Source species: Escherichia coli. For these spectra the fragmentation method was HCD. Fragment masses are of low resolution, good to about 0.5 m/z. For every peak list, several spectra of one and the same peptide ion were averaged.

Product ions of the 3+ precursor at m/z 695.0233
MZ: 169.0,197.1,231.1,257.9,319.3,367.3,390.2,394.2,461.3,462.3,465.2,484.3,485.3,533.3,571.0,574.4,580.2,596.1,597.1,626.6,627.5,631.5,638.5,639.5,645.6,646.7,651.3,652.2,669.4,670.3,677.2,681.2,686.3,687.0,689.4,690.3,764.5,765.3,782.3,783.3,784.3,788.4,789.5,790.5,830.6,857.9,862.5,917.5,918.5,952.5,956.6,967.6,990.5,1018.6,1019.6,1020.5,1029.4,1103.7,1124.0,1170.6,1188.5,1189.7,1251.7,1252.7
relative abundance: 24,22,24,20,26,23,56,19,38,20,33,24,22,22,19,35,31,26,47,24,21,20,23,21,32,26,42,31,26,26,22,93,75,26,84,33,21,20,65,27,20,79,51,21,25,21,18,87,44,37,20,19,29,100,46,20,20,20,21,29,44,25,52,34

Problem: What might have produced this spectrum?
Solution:
1. EPANADAILGLTEVDIAAGDK - 99%

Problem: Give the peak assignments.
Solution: 231.1 (y_5 2+) | 319.3 (y_3) | 390.2 (y_4) | 394.2 (b_4-H2O) | 461.3 (y_5) | 465.2 (b_5-H2O) | 533.3 (b_11 2+) | 574.4 (y_6) | 580.2 (b_6-H2O) | 651.3 (y_13 2+ or b_7-H2O) | 669.4 (b_7) | 689.4 (y_7) | 690.3 (y_7 iso1) | 764.5 (b_8-H2O) | 782.3 (b_8) | 783.3 (b_8 iso1) | 788.4 (y_8) | 789.5 (y_8 iso1) | 917.5 (y_9) | 918.5 (y_9 iso1) | 952.5 (b_10) | 1018.6 (y_10) | 1019.6 (y_10 iso1) | 1170.6 (y_12-H2O) | 1188.5 (y_12) | 1189.7 (y_12 iso1)

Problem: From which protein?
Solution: Cellulose synthase operon protein C (bcsC, P37650), residues 633 to 653.